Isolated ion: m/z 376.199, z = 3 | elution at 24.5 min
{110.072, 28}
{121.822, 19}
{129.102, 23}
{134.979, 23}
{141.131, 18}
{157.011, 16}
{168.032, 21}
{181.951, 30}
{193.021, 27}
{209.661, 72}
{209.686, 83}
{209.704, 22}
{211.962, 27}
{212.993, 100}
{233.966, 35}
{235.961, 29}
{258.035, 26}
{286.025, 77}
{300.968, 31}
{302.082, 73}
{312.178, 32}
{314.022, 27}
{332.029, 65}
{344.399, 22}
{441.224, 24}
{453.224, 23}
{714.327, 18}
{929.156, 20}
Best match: KIDSELEHR
Chance of being right: 90%
Close rivals: none close
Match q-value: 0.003
Observed mass: 1125.575 Da
What each peak is: 110.072 = imm(H) | 312.178 = y2 | 441.224 = y3

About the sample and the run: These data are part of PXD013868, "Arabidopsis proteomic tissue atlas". The sample comes from Arabidopsis thaliana. The sample: strain: Columbia-0; genotype: wild type. Protein digestion was performed with trypsin. Peptides were fragmented with HCD and the spectra were recorded on Q Exactive HF.